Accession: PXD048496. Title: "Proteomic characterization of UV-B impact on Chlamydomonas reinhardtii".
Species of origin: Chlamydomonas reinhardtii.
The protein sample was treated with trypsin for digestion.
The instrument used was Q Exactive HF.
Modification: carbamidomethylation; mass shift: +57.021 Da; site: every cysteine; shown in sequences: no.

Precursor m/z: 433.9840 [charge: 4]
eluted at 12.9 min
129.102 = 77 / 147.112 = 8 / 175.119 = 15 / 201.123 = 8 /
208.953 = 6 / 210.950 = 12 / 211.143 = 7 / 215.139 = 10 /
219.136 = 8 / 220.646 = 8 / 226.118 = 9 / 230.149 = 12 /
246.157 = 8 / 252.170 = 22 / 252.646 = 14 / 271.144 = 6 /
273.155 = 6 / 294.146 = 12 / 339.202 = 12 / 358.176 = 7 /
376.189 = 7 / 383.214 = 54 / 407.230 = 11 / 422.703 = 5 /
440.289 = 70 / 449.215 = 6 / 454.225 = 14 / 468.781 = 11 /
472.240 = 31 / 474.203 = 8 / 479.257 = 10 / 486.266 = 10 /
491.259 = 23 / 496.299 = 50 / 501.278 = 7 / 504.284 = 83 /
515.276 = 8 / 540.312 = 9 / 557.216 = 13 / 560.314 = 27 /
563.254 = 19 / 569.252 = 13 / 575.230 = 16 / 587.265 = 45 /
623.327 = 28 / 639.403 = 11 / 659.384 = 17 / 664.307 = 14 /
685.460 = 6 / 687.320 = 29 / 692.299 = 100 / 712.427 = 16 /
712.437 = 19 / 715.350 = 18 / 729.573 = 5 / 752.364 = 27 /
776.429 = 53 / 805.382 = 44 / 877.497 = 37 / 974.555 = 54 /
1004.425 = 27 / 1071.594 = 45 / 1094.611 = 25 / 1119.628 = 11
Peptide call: [+27.9949]-LKSDDKELSGKPLM[+15.9949]K
Posterior probability: 0.85
Mods: formylation on the N-terminus and oxidation on M14; Calculated monoisotopic mass: 1731.9077 Da; Share of listed intensity explained: 34%; Organism: Chlamydomonas reinhardtii; Neutral mass: 1731.907 Da; Residues the ladder does not order: L1-D4, S9-K11
Peaks accounted for: 129.10 [y1-H2O] | 147.11 [y1] | 220.65 [y4-CH4SO++] | 230.15 [y2-CH4SO] | 252.17 [b2-H2O] | 252.65 [y4++] | 273.16 [internal SGK] | 294.15 [y2] | 339.20 [b3-H2O] | 358.18 [internal PLM[+15.9949]] | 407.23 [y3] | 422.70 [b7++] | 454.23 [b4-H2O] | 472.24 [b4] | 501.28 [y9-NH3++] | 504.28 [y4] | 569.25 [b5-H2O] | 587.27 [b5] | 712.44 [y7-CH4SO] | 715.35 [b6] | 776.43 [y7]